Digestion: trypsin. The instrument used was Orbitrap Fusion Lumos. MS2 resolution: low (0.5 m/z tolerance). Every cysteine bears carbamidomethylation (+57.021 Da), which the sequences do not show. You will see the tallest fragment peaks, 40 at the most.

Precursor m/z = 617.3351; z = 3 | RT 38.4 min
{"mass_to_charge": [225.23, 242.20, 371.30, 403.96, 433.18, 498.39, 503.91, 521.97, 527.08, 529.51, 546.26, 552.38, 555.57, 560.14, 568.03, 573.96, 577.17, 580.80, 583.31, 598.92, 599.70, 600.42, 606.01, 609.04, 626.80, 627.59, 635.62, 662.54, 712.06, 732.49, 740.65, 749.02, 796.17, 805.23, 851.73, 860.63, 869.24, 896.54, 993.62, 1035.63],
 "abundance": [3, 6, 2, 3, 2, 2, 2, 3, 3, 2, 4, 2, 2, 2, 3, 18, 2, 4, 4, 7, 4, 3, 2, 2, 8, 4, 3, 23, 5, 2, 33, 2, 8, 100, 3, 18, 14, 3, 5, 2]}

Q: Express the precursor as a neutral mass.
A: 1848.983 Da, the result of (m/z minus 1.00728) times 3.

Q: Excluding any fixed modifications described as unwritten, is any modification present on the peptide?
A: Negative.

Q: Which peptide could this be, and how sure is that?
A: IQEGVASLGGFAEIFRR
Confidence in the match: 99%
Also possible: -

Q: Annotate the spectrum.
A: 805.23 -> y_15++ | 740.65 -> y_14++ | 662.54 -> y_12++ | 869.24 -> y_16++ | 796.17 -> y_15-H2O++ | 626.80 -> y_11++ | 242.20 -> b_2 | 712.06 -> y_13++ | 583.31 -> y_10++ | 498.39 -> y_8++

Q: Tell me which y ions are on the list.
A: y8, y10, y11, y12, y13, y14, y15 and y16.

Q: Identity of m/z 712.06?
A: The peak at m/z 712.06 is the ion y_13++, which here means the last 13 residues (VASLGGFAEIFRR), charge 2+.

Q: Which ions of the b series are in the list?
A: b2.